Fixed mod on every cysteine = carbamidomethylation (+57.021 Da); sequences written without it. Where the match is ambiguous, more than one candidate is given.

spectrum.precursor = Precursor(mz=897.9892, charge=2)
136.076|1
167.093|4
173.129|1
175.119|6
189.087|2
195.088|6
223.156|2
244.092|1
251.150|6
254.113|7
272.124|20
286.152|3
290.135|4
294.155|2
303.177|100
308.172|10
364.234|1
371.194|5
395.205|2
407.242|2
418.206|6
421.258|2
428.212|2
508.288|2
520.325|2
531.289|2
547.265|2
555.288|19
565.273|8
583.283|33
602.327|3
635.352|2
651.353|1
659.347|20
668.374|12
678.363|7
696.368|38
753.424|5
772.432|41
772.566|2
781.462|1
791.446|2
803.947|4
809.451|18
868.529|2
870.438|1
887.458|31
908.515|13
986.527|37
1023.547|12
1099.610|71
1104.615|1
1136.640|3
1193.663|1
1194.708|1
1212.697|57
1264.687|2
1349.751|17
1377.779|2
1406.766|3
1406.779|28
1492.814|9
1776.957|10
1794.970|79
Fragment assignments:
* 175.12 = y1+ +R
* 303.18 = y2+ +Q
* 418.21 = y3+ +D
* 531.29 = y4+ +I
* 602.33 = y5+ +A
* 659.35 = y6+ +G
* 772.43 = y7+ +L
* 887.46 = y8+ +D
* 986.53 = y9+ +V
* 1099.61 = y10+ +L
* 1212.70 = y11+ +L
* 1349.75 = y12+ +H
* 1406.78 = y13+ +G
* 753.42 = y14++ +V
* 803.95 = y15++ +T
* 189.09 = b2+ +ST
* 290.14 = b3+ +T
* 583.28 = b6+ +VGH
* 696.37 = b7+ +L
* 809.45 = b8+ +L
* 908.52 = b9+ +V
* 1023.55 = b10+ +D
* 1136.64 = b11+ +L
* 1193.66 = b12+ +G
* 1264.69 = b13+ +A
* 1377.78 = b14+ +I
* 286.15 = y2-NH3+
* 870.44 = y8-NH3+
* 272.12 = b3-H2O+
* 371.19 = b4-H2O+
* 428.21 = b5-H2O+
* 565.27 = b6-H2O+
* 678.36 = b7-H2O+
* 791.45 = b8-H2O+
* 555.29 = a6+
* 668.37 = a7+
* 781.46 = a8+
* 1794.97 = prec+
* 167.09 = internal GH-CO
* 195.09 = internal GH
* 223.16 = internal HL-CO
* 244.09 = internal DQ
* 251.15 = internal HL
* 294.16 = internal VGH
* 308.17 = internal GHL
* 364.23 = internal HLL
* 395.21 = internal TVGH
* 407.24 = internal VGHL
* 421.26 = internal GHLL
Sequence: STTVGHLLVDLGAIDQR
How sure: very high
Other contenders: none
PTMs: none
Formula: C77H131N23O26
Matched intensity: 94%
Bond coverage: 15 of 16
Protein match: Elongation factor 1-alpha (ef1a, A0A060HQ54)
Neutral mass: 1793.964 Da
Order not fixed by the main ion series: S1-T2

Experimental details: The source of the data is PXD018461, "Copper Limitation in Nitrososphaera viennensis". This sample is of Nitrososphaera viennensis EN76 origin. The enzyme used for digestion was trypsin. Instrument: Q Exactive Plus. Multiply charged fragments may be listed at their singly charged m/z, since the data were charge-deconvoluted.